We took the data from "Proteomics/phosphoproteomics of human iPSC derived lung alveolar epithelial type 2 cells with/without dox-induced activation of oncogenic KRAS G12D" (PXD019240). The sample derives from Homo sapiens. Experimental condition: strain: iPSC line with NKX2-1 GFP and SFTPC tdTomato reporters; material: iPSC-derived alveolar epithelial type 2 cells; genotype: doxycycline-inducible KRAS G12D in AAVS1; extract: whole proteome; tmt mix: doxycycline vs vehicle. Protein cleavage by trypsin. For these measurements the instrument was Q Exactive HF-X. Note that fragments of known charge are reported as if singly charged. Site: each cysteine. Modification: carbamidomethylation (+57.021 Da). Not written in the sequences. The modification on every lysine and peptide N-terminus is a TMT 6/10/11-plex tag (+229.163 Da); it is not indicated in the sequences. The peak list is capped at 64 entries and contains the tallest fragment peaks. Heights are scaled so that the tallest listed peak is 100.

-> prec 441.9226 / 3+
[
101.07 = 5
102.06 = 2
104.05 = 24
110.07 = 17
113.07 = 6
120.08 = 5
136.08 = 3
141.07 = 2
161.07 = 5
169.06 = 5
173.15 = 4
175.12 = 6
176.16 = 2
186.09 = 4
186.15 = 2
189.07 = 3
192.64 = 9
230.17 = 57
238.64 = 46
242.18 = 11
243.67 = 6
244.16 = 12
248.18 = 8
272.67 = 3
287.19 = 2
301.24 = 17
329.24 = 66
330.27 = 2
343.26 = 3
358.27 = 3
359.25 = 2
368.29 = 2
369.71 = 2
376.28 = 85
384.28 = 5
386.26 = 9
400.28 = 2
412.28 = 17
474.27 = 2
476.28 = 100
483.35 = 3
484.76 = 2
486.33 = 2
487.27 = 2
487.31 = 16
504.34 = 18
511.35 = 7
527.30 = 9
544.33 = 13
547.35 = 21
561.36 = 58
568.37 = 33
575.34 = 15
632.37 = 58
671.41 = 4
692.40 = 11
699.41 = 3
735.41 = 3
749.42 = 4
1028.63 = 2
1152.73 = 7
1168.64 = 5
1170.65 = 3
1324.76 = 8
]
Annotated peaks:
376.28,y1+ +K
504.34,y2+ +Q
561.36,y3+ +G
329.24,b1+ +V
476.28,b2+ +M[Oxidation]
358.27,y1-H2O+
359.25,y1-NH3+
486.33,y2-H2O+
487.31,y2-NH3+
244.16,y2-NH3++
544.33,y3-NH3+
272.67,y3-NH3++
412.28,b2-CH4SO+
699.41,b4-CH4SO+
301.24,a1+
186.09,int(GQ)
101.07,Q immonium
104.05,M immonium
230.17,whole tag
What it could be:
1. VM[Oxidation]TWGQK 70%
2. VM[Oxidation]TWQGK 5%
The order of two neighbouring residues is in doubt.
Neutral mass: 1322.746 Da